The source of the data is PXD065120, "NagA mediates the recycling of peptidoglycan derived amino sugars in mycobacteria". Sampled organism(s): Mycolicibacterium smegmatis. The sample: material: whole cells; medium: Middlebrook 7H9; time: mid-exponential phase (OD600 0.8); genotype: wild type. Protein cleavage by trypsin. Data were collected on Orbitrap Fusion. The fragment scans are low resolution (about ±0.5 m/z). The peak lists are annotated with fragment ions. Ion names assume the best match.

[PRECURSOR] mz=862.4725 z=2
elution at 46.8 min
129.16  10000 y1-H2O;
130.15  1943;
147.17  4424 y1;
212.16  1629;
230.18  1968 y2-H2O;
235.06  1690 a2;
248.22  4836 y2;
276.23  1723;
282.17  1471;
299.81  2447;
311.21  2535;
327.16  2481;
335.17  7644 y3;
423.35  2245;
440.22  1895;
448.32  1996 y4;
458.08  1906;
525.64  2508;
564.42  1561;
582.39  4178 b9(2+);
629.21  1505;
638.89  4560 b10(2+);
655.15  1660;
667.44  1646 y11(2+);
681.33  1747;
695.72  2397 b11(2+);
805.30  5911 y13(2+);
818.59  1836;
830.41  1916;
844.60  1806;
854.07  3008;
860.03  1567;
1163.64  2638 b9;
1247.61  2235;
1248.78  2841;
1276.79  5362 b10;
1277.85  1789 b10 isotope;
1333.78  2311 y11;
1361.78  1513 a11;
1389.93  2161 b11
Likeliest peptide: DFKPYRNELIISTK
Conf.: 99%
Modified residues: none
Calculated monoisotopic mass: 1722.9305 Da
Precursor mass error: -0.0 ppm
Share of listed intensity explained: 60%
Bonds covered: 7 of 13
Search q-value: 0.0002
Organism: Mycolicibacterium smegmatis
Measured neutral mass: 1722.930 Da
Residues whose order the peaks leave open: F2-K3, P4-L9